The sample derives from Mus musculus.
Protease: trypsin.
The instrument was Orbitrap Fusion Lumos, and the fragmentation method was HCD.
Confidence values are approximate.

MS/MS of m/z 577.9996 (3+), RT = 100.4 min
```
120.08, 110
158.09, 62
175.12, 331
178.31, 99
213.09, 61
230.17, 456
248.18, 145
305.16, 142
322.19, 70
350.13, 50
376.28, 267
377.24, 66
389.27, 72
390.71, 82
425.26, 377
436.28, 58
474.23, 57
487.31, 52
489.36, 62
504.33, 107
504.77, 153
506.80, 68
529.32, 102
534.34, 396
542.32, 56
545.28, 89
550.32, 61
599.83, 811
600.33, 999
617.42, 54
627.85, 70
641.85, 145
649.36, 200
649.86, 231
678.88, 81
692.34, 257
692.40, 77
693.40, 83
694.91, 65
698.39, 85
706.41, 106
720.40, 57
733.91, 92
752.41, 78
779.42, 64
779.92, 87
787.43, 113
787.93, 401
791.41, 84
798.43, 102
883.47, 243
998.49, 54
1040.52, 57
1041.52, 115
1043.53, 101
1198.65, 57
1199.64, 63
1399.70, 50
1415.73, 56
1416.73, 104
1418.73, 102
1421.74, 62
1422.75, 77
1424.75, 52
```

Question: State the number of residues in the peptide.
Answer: 10 residues.

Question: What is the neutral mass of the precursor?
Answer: 1730.977 Da, i.e. (m/z − 1.00728) × 3.

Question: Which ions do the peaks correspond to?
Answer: 175.12 y1 | 322.19 y2 | 534.34 y4 | 649.36 y5 | 720.40 y6 | 883.47 y7 | 998.49 y8 | 377.24 b1 | 425.26 b3++ | 506.80 b4++ | 542.32 b5++ | 1198.65 b6 | 599.83 b6++ | 158.09 y1-NH3 | 305.16 y2-NH3 | 350.13 int(DYA) | 120.08 F immonium | 230.17 tag ion | 600.33 b6++ 13C | 1199.64 b6 13C

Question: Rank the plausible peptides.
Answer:
1) (tmt)-FK(tmt)DYADVLFR: 99%

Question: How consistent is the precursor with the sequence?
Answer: Taking 577.9993 as the calculated m/z, the error equals +0.5 ppm.

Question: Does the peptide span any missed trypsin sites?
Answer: Cleavage did not occur after K2; the total is 1.